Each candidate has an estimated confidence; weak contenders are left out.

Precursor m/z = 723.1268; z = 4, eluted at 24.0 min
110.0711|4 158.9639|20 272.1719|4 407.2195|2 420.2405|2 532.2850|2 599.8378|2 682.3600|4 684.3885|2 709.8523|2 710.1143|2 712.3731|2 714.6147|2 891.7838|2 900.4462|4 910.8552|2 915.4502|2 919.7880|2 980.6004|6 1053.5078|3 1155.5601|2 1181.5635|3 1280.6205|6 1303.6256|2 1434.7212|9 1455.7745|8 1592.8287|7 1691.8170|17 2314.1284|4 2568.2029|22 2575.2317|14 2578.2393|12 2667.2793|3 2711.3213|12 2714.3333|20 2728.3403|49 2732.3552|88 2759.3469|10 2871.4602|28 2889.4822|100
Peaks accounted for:
272.1719 y2 +PR
684.3885 y5 +QQR
407.2195 y6 2+ +E
1434.7212 y11
1691.8170 y13 +QE
420.2405 b1 +[TMTpro]-D
980.6004 b3 +K[TMTpro]Q
599.8378 b4 2+ +W[Dioxidation]
1455.7745 b6 +QE
1592.8287 b7 +H
1053.5078 y8-NH3
1181.5635 y9-NH3
1280.6205 y10-NH3
2889.4822 parent
110.0711 Imm-H
Match: [TMTpro]-DK[TMTpro]QW[Dioxidation]QEHVQQEEQQRPR (0.90)
PTMs: a TMTpro tag on the N-terminus, a TMTpro tag on K2 and dioxidation on W4 | Formula: C110[13C]14H195N35[15N]4O40 | Error: +0.2 ppm | Bond coverage: 8 of 16 | From protein: Intersectin-1 (Itsn1, Q9WVE9) | Species: Rattus norvegicus | Precursor neutral mass: 2888.478 Da | Order not fixed by the main ion series: K2-Q3, Q5-E6, V8-E11, Q13-R15, P16-R17

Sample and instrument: The sample analysed here came from Rattus norvegicus. The sample: material: hippocampus; time: aged (70 weeks old at start); tmt mix: ethanol gavage and water gavage rats; fraction: 20. Proteins were subjected to digestion with trypsin. Acquisition was done on Q Exactive HF.